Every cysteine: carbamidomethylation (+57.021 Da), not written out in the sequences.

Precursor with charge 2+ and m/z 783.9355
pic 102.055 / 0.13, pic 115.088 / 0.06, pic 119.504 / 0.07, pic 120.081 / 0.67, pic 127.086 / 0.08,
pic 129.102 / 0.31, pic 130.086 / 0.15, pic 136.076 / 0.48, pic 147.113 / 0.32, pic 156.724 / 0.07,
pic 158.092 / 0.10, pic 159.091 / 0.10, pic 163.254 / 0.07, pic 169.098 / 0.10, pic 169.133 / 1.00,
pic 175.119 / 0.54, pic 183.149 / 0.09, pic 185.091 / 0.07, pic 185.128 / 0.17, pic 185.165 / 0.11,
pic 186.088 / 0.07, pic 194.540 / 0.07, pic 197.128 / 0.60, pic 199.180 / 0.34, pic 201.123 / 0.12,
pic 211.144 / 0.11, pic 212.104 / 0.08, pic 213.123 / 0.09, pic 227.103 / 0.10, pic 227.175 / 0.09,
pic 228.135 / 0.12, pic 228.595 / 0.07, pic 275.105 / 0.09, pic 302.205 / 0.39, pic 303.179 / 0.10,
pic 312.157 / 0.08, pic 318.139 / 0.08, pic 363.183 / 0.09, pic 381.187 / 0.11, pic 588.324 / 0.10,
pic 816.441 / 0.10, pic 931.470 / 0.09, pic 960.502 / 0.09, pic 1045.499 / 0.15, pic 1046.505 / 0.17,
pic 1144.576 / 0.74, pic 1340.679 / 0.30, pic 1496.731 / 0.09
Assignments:
175.119 y1
303.179 y2
588.324 y4
816.441 y6
931.470 y7
1045.499 y8
1144.576 y9
1340.679 y11
227.175 b2
158.092 y1-NH3
199.180 a2
102.055 Imm-E
159.091 Imm-W
1046.505 y8 isotope
Rank 1: ILPVVNDEVWVQR, probability 99%
PTMs: none | Chemical formula: C72H115N19O20 | Explained intensity: 33% | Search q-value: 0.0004 | Measured neutral mass: 1565.856 Da | Order taken from the database: P3-V4, E8-V9, W10-V11

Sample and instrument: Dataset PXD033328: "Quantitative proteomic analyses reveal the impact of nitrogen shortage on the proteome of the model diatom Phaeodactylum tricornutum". The sample analysed here came from Phaeodactylum tricornutum. The sample: strain: Pt1 CCMP2561; material: cells; time: 7 days. Peptides were produced with trypsin as the protease. The spectra come from Q Exactive HF, and fragmentation was by HCD.